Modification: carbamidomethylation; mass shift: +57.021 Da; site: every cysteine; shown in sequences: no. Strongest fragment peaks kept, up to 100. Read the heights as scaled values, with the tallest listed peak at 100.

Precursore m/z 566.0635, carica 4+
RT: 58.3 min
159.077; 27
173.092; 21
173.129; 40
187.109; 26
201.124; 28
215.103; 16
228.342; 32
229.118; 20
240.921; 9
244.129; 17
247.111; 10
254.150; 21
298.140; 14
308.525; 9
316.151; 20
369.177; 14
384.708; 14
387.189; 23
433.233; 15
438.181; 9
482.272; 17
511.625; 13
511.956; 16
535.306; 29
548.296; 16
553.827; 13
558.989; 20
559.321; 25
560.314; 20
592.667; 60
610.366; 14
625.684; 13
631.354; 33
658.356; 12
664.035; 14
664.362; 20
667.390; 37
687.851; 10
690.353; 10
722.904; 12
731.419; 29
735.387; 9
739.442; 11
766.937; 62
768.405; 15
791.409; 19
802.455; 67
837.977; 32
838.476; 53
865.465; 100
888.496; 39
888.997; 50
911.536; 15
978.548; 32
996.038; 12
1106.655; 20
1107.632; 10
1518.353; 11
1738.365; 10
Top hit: ASIDVTAAAQNIKLPHAGTQVR
Confidence: confident
Elemental formula: C97H165N31O31 | Error: -1.7 ppm | Matched intensity: 82% | Backbone bonds with an ion: 16 of 21
What each peak is: 159.077: b2, 173.092: internal TA, 173.129: internal SI-CO, 187.109: internal DV-CO, 201.124: internal SI, 215.103: internal DV, 229.118: internal ID, 244.129: internal TAA, 254.150: b3-H2O, 298.140: internal SID-H2O, 316.151: internal SID, 369.177: b4-H2O, 384.708: y7++, 387.189: b4, 433.233: y8++, 511.625: y14+++, 511.956: y14+++ M+1, 535.306: y15+++, 553.827: y10++, 558.989: y16+++, 559.321: y16+++ M+1, 560.314: y5, 592.667: y17+++, 610.366: y11++, 625.684: y18+++, 631.354: y6, 664.035: y19+++, 667.390: y12++, 722.904: y13-NH3++, 731.419: y13++, 766.937: y14++, 768.405: y7, 802.455: y15++, 837.977: y16++, 838.476: y16++ M+1, 865.465: y8, 888.496: y17++, 888.997: y17++ M+1, 978.548: y9, 1106.655: y10

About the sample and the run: The sample analysed here came from Mus musculus. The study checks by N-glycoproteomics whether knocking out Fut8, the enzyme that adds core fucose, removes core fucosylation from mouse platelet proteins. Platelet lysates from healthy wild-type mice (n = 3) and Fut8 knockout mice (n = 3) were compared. Platelet lysate proteins reduced, alkylated, trypsin digested, desalted on R3-C18 SPE, glycopeptides enriched by ZIC-HILIC-C8 SPE; nanoLC C18 75 min gradient, Orbitrap Exploris 480 positive mode DDA top10 HCD. The sample: material: platelet lysate; extract: HILIC glycopeptide enrichment of tryptic peptides. The proteins were cleaved with trypsin. Peptides were fragmented with HCD and the spectra were recorded on Orbitrap Exploris 480.